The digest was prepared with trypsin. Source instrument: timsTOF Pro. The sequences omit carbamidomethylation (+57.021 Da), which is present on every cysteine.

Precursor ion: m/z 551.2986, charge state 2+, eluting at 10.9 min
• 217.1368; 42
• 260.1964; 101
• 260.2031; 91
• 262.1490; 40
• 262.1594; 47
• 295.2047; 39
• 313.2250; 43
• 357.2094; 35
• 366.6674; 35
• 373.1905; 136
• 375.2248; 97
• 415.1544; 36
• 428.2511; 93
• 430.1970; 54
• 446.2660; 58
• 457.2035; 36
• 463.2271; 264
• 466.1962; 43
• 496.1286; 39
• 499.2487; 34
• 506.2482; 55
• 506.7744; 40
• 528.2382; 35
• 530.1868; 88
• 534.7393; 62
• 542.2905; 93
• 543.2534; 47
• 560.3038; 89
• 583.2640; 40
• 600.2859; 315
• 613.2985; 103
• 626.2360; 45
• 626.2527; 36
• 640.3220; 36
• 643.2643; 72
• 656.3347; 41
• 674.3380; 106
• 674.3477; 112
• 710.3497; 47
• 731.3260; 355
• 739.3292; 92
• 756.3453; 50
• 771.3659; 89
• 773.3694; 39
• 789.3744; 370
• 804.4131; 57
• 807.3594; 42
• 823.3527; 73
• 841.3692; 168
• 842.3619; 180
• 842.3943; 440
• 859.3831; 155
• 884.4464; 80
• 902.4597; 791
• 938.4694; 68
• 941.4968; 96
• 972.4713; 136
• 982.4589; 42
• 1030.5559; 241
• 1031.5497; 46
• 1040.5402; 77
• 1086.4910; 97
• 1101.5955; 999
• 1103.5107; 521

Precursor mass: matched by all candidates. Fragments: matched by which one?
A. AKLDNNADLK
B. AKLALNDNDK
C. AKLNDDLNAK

AKLDNNADLK, option A. Matched b and y ions by option: 13 for A, 4 for B and 7 for C.

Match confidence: 99%
Matched peaks:
260.1964	y2
375.2248	y3
446.2660	y4
560.3038	y5
674.3477	y6
789.3744	y7
902.4597	y8
1030.5559	y9
313.2250	b3
428.2511	b4
542.2905	b5
656.3347	b6
842.3943	b8
357.2094	y3-H2O
771.3659	y7-H2O
884.4464	y8-H2O
506.7744	y9-H2O^2
710.3497	b7-NH3
938.4694	b9-NH3
1101.5955	prec
415.1544	internal DNNA
457.2035	internal LDNN
Likely co-fragmented peptide: MLQMHSNSR (2+), giving y2 262.1490, b3 373.1905, y4 463.2271, y5 600.2859, y6 731.3260, b7 842.3619, y7 859.3831, y8 972.4713